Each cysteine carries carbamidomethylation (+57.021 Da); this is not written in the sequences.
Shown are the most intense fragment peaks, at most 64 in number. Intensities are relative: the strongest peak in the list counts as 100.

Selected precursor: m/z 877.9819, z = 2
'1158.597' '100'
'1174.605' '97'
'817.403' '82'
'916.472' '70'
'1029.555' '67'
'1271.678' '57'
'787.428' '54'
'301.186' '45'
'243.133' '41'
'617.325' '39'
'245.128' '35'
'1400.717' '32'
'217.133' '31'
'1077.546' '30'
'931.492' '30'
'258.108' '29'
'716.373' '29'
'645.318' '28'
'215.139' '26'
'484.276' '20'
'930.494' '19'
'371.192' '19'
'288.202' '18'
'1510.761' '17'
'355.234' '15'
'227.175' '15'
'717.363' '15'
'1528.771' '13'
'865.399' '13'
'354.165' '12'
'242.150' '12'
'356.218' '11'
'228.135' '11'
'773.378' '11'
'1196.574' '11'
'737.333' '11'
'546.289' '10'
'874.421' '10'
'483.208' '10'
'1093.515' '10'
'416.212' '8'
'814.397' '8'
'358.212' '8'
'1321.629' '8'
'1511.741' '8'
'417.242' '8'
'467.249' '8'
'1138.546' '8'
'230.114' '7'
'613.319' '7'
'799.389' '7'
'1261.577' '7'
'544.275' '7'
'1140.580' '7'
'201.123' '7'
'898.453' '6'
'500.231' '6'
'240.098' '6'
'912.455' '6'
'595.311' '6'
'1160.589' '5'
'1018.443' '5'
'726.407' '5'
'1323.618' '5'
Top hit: LLQELELEAVAEELR - 99%
Mods: none; Formula: C77H131N19O27; Explained intensity: 53%; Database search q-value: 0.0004; Precursor neutral mass: 1753.949 Da; Order not shown by the fragments: A9-V10, L14-R15
Marked peaks: 288.202 [y(2)]; 417.242 [y(3)]; 546.289 [y(4)]; 617.325 [y(5)]; 787.428 [y(7)]; 916.472 [y(8)]; 1029.555 [y(9)]; 1158.597 [y(10)]; 1271.678 [y(11)]; 1400.717 [y(12)]; 1528.771 [y(13)]; 227.175 [b(2)]; 355.234 [b(3)]; 484.276 [b(4)]; 726.407 [b(6)]; 898.453 [y(8)-H2O]; 1140.580 [y(10)-H2O]; 1510.761 [y(13)-H2O]; 1511.741 [y(13)-NH3]; 467.249 [b(4)-NH3]; 215.139 [int(EL-CO)]; 230.114 [int(QE-CO)]; 240.098 [int(QE-H2O)]; 242.150 [int(LQ)]; 243.133 [int(EL)]; 258.108 [int(QE)]; 356.218 [int(LEL)]; 371.192 [int(LQE)]; 500.231 [int(QELE)]

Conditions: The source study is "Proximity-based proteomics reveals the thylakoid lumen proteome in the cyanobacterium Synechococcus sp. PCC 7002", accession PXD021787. Species listed for the study: Synechococcus sp. and Picosynechococcus sp. PCC 7002. Sample details: strain: PCC 7002; material: cells; medium: A+ medium, 37 °C, continuous light; treatment: biotin-phenol 2.5 mM 30 min then H2O2 10 mM 1 min (APEX2 labelling); extract: streptavidin enrichment of biotinylated proteins, on-bead trypsin digest. Protein cleavage by trypsin. Mass spectrometer used: Q Exactive HF-X. Fragments with a clear isotope pattern were recalculated as singly charged ions.